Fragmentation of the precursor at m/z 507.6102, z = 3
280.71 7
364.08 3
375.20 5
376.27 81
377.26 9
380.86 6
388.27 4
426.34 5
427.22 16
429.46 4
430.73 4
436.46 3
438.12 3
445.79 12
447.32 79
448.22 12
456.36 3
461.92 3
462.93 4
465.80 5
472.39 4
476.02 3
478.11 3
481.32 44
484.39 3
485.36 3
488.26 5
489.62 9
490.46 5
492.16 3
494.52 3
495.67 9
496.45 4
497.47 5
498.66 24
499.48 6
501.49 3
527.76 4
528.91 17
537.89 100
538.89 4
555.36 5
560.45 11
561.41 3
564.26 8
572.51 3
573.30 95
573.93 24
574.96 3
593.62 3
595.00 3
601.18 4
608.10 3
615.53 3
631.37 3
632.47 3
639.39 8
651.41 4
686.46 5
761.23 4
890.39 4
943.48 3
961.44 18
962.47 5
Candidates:
- EQADFAVEALAK[TMT6plex]	99%
Molecular formula: C65[13C]4H110N15[15N]O22
Calculated monoisotopic mass: 1519.8085 Da
Bond coverage: 6 of 11
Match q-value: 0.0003
Residues whose order the peaks leave open: E1-Q2, A3-V7
Fragment matches:
280.71 7 ?
364.08 3 ?
375.20 5 ?
376.27 81 y1
377.26 9 y1 isotope
380.86 6 ?
388.27 4 ?
426.34 5 ?
427.22 16 b4-NH3
429.46 4 ?
430.73 4 ?
436.46 3 ?
438.12 3 ?
445.79 12 b8^2
447.32 79 y2
448.22 12 y2 isotope
456.36 3 ?
461.92 3 ?
462.93 4 ?
465.80 5 ?
472.39 4 ?
476.02 3 ?
478.11 3 ?
481.32 44 b9^2
484.39 3 ?
485.36 3 ?
488.26 5 ?
489.62 9 ?
490.46 5 ?
492.16 3 ?
494.52 3 ?
495.67 9 ?
496.45 4 ?
497.47 5 ?
498.66 24 ?
499.48 6 ?
501.49 3 ?
527.76 4 ?
528.91 17 b10-H2O^2
537.89 100 b10^2
538.89 4 ?
555.36 5 ?
560.45 11 y3
561.41 3 y3 isotope
564.26 8 ?
572.51 3 ?
573.30 95 b11^2
573.93 24 ?
574.96 3 ?
593.62 3 ?
595.00 3 ?
601.18 4 ?
608.10 3 ?
615.53 3 ?
631.37 3 y4
632.47 3 y10^2
639.39 8 ?
651.41 4 ?
686.46 5 ?
761.23 4 b7
890.39 4 b8
943.48 3 ?
961.44 18 b9
962.47 5 b9 isotope

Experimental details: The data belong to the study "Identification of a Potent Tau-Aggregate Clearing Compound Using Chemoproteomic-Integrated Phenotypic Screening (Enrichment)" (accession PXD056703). The sample comes from Homo sapiens. Conditions of this sample: strain: SH-SY5Y; material: cell lysate; extract: streptavidin enrichment of probe-labelled proteins. Digestion was done with trypsin. Peptides were fragmented with CID and the spectra were recorded on Orbitrap Fusion Lumos. Fragment tolerance: 0.5 m/z.